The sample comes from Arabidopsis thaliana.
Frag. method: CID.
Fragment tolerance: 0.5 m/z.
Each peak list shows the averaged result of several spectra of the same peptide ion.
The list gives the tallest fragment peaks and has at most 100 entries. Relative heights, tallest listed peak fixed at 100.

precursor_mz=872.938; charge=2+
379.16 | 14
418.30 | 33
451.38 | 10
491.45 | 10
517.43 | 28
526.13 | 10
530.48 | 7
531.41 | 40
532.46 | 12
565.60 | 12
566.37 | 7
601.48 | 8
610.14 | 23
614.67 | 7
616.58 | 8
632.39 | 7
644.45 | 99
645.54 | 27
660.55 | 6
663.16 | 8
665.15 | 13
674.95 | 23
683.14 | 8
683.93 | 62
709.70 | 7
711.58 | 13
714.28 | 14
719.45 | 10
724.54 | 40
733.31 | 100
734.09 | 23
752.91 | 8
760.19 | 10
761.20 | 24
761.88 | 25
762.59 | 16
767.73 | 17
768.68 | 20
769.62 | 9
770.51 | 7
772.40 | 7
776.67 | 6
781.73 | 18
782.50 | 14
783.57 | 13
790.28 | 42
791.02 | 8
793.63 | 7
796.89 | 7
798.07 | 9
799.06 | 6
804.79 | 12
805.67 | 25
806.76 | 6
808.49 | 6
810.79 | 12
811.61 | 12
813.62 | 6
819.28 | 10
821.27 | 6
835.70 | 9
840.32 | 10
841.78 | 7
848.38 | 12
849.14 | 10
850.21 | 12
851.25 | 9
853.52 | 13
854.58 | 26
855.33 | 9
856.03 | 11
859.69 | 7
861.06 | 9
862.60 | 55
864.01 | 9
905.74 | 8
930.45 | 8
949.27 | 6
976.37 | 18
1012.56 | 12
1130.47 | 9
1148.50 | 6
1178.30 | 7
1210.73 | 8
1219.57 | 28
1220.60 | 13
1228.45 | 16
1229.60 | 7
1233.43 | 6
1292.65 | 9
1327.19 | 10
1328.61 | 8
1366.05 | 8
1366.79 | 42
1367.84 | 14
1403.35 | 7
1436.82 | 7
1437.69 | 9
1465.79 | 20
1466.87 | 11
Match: [iTRAQ8plex]-LVDTN[Deamidated]GAGDAFVGGF 99%
PTMs: an iTRAQ 8-plex tag on the N-terminus and deamidation on N5 | Elemental formula: C71[13C]7H117N18[15N]O26 | Calculated mass: 1743.8622 Da | Cleavages seen: 11 of 14 | Order not shown by the fragments: G8-D9, G13-F15
Peak assignments: 379.16 y4, 418.30 b1, 517.43 b2, 526.13 y5, 632.39 b3, 733.31 b4, 840.32 y9, 848.38 b5, 864.01 p-H2O++, 976.37 b7, 1012.56 y11, 1130.47 b9-H2O, 1148.50 b9, 1219.57 b10, 1220.60 b10 iso1, 1228.45 y13, 1229.60 y13 iso1, 1366.79 b11, 1367.84 b11 iso1, 1465.79 b12, 1466.87 b12 iso1